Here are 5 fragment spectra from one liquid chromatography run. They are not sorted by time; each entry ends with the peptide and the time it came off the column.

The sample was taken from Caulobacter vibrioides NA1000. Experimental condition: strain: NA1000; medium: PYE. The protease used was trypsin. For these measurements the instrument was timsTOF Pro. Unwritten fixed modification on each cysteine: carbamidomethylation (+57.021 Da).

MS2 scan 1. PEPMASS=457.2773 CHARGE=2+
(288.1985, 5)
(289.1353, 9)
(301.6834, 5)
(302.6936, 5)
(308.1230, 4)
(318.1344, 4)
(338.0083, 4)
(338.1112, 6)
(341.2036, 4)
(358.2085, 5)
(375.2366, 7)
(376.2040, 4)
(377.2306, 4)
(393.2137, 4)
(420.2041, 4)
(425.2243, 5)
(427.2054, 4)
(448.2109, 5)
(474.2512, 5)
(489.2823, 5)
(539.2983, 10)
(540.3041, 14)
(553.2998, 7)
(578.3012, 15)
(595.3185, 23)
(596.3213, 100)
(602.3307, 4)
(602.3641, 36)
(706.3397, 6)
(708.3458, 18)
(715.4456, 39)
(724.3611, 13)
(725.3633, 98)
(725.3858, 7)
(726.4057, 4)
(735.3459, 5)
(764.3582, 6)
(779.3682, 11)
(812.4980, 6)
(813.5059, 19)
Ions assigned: y4 489.28; y5 602.36; y5²⁺ 301.68; y6 715.45; y7 812.50
Peptide matches:
1. TPLIQVSR - 98%
Recorded at 26.6 min

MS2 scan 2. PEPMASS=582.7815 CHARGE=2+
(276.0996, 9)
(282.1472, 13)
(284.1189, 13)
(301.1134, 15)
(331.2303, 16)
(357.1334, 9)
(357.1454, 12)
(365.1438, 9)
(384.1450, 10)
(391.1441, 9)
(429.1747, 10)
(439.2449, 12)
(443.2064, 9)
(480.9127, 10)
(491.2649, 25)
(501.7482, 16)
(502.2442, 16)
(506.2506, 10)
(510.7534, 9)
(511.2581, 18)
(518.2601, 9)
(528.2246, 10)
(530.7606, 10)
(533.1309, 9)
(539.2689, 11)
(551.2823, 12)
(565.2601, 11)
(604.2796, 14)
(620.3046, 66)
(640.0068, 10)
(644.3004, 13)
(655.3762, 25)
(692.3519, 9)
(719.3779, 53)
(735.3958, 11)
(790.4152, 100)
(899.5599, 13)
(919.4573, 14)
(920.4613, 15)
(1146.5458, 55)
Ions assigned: y3 331.23; y4 491.26; y5 620.30; y6 719.38; y7 790.42; y8 919.46; y9²⁺ 510.75; y10²⁺ 539.27; y9-H2O²⁺ 501.75; y9-NH3²⁺ 502.24; y10-NH3²⁺ 530.76; b4-H2O 357.15; y8 M+1 920.46
Peptide matches:
1. SGTEAVECALK - 99%
Recorded at 22.4 min

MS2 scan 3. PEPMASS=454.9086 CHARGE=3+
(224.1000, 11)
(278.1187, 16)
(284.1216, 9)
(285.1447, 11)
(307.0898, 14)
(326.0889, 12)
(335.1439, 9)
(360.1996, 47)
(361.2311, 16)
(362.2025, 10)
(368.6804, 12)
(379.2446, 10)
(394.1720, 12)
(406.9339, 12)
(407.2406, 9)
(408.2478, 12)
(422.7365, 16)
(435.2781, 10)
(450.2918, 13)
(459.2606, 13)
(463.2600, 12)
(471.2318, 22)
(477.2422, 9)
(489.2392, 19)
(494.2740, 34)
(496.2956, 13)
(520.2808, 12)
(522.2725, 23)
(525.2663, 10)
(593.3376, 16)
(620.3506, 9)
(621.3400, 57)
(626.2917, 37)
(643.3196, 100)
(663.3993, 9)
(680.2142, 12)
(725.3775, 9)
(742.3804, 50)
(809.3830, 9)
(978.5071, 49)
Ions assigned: y3 360.20; y4 489.24; y6 643.32; y7 742.38; y9 978.51; b5 522.27; b6 621.34; y4-H2O 471.23; y6-NH3 626.29; a5 494.27; a6 593.34; int GIVH 407.24
Peptide matches:
1. N(+0.98)GIVHVVGPEQGR - 90%
Recorded at 26.2 min

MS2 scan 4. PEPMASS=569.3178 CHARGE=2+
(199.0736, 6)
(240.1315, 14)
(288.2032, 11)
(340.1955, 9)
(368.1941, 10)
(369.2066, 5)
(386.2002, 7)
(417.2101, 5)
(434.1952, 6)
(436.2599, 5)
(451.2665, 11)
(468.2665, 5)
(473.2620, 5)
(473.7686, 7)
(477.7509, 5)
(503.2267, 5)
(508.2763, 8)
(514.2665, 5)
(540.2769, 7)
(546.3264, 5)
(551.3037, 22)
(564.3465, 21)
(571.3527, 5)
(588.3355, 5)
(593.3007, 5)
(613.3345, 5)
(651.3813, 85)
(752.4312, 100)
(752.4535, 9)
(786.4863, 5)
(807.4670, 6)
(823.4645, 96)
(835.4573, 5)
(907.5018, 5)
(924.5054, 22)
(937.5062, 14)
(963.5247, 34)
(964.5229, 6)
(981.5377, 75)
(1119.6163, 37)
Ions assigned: y2 288.20; y3 451.27; y4 564.35; y5 651.38; y6 752.43; y7 823.46; y8 924.51; y9 981.54; b5 386.20; b10 963.52; y8-NH3 907.50; y9-NH3 964.52; b5-H2O 368.19
Peptide matches:
1. GVGTATSLYIR - 99%
Recorded at 30.3 min

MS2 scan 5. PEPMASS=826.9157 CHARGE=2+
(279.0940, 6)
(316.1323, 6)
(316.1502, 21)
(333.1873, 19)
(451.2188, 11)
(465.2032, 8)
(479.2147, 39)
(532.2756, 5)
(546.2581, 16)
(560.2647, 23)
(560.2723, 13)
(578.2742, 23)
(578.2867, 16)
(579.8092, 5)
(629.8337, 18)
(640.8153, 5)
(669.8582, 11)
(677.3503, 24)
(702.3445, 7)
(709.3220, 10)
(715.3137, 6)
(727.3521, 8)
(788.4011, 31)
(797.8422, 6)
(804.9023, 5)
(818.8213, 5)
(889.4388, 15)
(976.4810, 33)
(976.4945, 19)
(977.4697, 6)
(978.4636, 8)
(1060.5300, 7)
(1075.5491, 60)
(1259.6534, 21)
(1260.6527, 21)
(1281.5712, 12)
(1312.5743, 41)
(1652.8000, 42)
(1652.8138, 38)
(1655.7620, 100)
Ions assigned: y3 333.19; y7 788.40; y9 976.48; y10 1075.55; b3 316.15; b4 479.21; b5 578.29; b6 677.35; b5-H2O 560.27; a4 451.22; prec 1652.81
Peptide matches:
1. SIDYVVSTNQNVASR - 99%
Recorded at 27.6 min